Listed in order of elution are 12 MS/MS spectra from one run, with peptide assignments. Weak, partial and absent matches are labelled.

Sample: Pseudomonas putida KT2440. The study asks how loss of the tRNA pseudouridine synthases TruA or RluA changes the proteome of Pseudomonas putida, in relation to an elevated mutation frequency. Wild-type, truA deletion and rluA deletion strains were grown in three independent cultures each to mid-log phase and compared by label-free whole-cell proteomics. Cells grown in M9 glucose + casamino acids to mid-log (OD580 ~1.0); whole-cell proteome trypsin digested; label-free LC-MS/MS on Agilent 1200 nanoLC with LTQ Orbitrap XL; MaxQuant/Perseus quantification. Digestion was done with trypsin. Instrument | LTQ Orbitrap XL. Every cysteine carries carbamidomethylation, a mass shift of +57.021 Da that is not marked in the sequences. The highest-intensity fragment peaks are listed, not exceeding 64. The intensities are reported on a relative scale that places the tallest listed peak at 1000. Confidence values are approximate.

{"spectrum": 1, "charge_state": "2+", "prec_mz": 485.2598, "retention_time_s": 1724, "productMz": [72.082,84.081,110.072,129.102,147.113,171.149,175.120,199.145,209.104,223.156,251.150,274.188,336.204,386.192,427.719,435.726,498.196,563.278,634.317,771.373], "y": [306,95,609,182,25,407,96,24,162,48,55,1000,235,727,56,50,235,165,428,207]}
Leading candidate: VVHASSDVR
Confidence: very strong, 99%
Labelled peaks:
imm. V: 72.08
imm. H: 110.07
a2: 171.15
y1: 175.12
b2: 199.15
int. HA: 209.10
y2: 274.19
b3: 336.20
y7 2+: 386.19
y8 2+: 435.73
y5: 563.28
y6: 634.32
y7: 771.37

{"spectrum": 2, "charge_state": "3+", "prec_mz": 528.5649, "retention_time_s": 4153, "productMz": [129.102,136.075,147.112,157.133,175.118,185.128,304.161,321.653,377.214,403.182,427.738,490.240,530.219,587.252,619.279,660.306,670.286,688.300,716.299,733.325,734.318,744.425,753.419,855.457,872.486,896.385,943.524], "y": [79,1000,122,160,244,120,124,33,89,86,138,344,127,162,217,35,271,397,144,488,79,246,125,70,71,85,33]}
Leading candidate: NRSGDGTYNEWER
Confidence: very strong, 99%
Labelled peaks:
imm. Y: 136.08
y1: 175.12
y2: 304.16
y3: 490.24
b6: 587.25
y4: 619.28
a7: 660.31
b7-H2O: 670.29
b7: 688.30
y5-NH3: 716.30
y5: 733.33
y6: 896.39

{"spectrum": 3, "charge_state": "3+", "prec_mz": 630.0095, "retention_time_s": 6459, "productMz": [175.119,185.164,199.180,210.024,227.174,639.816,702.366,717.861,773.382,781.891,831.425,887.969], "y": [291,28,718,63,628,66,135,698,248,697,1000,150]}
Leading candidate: LLVQGVGTRFDKHFDR
Confidence: strong, 90%
Labelled peaks:
y1: 175.12
a2: 199.18
b2: 227.17
y10 2+: 639.82
y5: 702.37
y12 2+: 717.86
y13-NH3 2+: 773.38
y13 2+: 781.89
y14 2+: 831.43
y15 2+: 887.97

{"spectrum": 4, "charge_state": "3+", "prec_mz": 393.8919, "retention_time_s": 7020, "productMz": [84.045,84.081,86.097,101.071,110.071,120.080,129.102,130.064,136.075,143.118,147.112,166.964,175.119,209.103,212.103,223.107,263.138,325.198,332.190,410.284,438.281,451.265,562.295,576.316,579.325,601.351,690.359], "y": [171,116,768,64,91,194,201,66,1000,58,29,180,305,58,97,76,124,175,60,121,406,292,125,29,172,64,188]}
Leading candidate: RPALYQYLR
Confidence: very strong, 99%
Labelled peaks:
imm. Q-NH3: 84.05
imm. L/I: 86.10
imm. Q: 101.07
imm. Y: 136.08
y1: 175.12
b3: 325.20
a4: 410.28
b4: 438.28
y3: 451.27
y4-NH3: 562.30
y4: 579.33
b5: 601.35

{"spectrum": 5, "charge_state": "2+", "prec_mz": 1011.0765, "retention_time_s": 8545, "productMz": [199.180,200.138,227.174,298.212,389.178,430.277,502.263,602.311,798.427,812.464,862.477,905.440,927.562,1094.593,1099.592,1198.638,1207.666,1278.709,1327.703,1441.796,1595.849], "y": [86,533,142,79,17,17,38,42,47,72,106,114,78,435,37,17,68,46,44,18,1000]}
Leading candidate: LIAKPGYALPGQPEGALIGR
Confidence: strong, 90%
Labelled peaks:
a2: 199.18
int. AK: 200.14
b2: 227.17
b3: 298.21
int. PGYA: 389.18
int. PGYAL: 502.26
y16 2+: 798.43
y8: 812.46
y17 2+: 862.48
b9: 927.56
y11: 1094.59
y12: 1207.67
y13: 1278.71
y16: 1595.85

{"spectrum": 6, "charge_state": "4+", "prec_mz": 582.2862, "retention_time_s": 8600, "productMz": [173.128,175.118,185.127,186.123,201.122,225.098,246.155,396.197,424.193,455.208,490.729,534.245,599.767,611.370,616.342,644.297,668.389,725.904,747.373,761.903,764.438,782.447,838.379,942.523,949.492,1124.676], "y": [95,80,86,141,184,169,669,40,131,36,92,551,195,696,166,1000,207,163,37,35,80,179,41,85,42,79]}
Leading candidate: LSDIKLSANWMSAAGHPGEDAR
Confidence: weak, 45%
Competing matches: ISDIKLSANWMSAAGHPGEDAR (weak, 45%)
These differ only by I and L, which have the same mass.
Labelled peaks under the best match:
a2: 173.13
y1: 175.12
b2: 201.12
y2: 246.16
y9 2+: 455.21
y10 2+: 490.73
y11 2+: 534.25
y12 2+: 599.77
y6: 644.30
y8: 838.38
b9: 942.52

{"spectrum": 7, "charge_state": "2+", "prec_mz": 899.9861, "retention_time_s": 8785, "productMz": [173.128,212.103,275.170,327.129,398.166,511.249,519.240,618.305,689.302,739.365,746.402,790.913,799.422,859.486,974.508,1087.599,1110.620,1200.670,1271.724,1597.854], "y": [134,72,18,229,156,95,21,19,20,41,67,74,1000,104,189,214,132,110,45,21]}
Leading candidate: SLPNDALIDIKVDEQK selected as M+1
Confidence: strong, 90%
Labelled peaks:
a2: 173.13
int. PN: 212.10
y2: 275.17
int. PND: 327.13
int. PNDA: 398.17
int. PNDAL: 511.25
y4: 519.24
y5: 618.31
y6: 746.40
y14-NH3 2+: 790.91
y14 2+: 799.42
y7: 859.49
y8: 974.51
y9: 1087.60
y10: 1200.67
y11: 1271.72
y14: 1597.85

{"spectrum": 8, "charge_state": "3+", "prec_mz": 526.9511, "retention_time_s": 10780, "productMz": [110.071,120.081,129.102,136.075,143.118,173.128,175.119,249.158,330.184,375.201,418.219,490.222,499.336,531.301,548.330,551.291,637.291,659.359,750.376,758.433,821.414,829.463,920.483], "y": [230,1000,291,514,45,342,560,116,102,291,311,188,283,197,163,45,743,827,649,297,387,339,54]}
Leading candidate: RFNLQVALFDAER
Confidence: very strong, 99%
Labelled peaks:
imm. F: 120.08
y1: 175.12
b5 2+: 330.18
y3: 375.20
b3: 418.22
y4: 490.22
b4: 531.30
y5: 637.29
b5: 659.36
y6: 750.38
b6: 758.43
y7: 821.41
b7: 829.46
y8: 920.48

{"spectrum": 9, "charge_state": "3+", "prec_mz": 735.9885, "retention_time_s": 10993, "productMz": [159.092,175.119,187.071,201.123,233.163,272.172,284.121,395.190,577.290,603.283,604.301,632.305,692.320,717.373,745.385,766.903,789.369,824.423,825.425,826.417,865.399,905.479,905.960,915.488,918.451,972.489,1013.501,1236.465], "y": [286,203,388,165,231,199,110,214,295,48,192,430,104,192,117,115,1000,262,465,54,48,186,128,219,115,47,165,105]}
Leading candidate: EVLEEALWGDDCPDSDSLR
Confidence: strong, 90%
Labelled peaks:
imm. W: 159.09
y1: 175.12
a2: 201.12
y7 2+: 395.19
y5: 577.29
y6: 692.32
y7: 789.37
y11: 1236.47

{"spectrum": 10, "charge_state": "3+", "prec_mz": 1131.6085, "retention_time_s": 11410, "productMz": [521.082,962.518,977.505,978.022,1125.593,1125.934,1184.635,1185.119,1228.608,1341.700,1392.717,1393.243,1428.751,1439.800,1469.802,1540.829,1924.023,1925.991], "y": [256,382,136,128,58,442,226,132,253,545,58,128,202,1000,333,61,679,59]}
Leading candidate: KAGPALAAGCTMVLKPASQTPYSALALVELAHR
Confidence: weak, 60%
Labelled peaks:
y18 2+: 962.52
b20 2+: 977.51
precursor-H2O 3+: 1125.59
precursor-NH3 3+: 1125.93
b13: 1228.61
b14: 1341.70
y26 2+: 1392.72
y13: 1439.80
b15: 1469.80
y14: 1540.83
y18: 1924.02

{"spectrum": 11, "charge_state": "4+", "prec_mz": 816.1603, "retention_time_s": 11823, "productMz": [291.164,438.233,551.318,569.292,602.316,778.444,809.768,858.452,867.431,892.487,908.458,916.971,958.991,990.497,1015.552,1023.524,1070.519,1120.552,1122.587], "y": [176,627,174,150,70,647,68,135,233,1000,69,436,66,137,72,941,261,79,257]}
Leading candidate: VGEQICKDLHDKNPVVFCVMNGGLIFSGK
Confidence: strong, 90%
Labelled peaks:
y3: 291.16
y4: 438.23
y5: 551.32
y8: 778.44
b15 2+: 867.43
y9: 892.49
b16-NH3 2+: 908.46
b16 2+: 916.97
b17 2+: 990.50
y10: 1023.52
b18 2+: 1070.52
y11: 1122.59

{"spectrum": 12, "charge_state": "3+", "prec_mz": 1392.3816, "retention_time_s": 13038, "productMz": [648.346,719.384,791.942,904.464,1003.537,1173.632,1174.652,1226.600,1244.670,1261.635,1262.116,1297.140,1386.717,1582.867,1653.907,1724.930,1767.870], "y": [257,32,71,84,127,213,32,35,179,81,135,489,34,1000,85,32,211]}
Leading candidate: ATLLNKPVDWTQLDHVTSACAEAAPQLAGIVNAAPSAAFR
Confidence: strong, 90%
Labelled peaks:
y6: 648.35
y7: 719.38
y16 2+: 791.94
y9: 904.46
y10: 1003.54
y12: 1173.63
y13: 1244.67
b23 2+: 1261.64
b24 2+: 1297.14
precursor-NH3 3+: 1386.72
y16: 1582.87
y17: 1653.91
y18: 1724.93
y34 2+: 1767.87